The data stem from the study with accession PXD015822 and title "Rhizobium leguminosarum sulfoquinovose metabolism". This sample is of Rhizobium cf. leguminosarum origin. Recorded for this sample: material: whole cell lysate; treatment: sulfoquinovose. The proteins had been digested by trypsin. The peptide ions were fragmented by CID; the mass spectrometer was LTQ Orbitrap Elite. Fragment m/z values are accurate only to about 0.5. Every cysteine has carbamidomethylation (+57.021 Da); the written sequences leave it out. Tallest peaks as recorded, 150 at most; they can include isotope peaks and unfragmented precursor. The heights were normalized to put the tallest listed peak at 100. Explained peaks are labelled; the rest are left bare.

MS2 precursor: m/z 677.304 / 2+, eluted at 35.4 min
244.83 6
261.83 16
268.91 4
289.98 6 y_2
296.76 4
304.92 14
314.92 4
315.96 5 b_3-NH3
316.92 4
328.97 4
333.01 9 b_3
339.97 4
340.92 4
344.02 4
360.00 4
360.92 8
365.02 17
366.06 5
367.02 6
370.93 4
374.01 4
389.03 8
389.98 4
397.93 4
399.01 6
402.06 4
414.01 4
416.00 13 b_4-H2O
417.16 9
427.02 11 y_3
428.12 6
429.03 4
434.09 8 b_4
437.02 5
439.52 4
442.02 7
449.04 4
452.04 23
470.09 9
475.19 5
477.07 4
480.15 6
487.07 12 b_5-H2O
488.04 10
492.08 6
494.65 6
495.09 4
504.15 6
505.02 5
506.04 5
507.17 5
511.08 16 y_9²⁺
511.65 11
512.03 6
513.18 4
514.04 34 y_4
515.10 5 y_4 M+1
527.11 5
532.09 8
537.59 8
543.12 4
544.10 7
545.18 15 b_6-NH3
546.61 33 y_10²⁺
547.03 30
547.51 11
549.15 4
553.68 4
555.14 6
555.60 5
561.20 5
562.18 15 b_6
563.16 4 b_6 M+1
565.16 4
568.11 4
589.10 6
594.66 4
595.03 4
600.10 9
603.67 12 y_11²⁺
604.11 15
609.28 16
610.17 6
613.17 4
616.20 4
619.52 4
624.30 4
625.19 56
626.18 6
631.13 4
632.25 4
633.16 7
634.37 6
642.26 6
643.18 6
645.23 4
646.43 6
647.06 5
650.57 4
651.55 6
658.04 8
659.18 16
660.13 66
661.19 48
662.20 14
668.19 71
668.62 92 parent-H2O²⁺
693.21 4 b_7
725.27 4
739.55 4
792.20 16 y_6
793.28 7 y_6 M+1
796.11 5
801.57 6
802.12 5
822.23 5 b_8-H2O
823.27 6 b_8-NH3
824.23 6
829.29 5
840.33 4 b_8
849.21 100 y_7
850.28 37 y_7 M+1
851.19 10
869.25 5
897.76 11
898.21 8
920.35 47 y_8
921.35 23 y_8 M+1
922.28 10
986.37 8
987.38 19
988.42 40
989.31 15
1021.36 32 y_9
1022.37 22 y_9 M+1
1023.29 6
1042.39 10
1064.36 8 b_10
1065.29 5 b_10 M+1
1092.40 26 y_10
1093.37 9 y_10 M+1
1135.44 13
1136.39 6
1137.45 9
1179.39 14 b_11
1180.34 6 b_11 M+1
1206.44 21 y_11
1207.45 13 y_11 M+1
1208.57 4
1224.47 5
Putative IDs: {"FNATAGMFSHDR": "near certain"}
Modified residues: none
Theoretical neutral mass: 1352.5932 Da
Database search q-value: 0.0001
Observed mass: 1352.593 Da
Order not fixed by the main ion series: none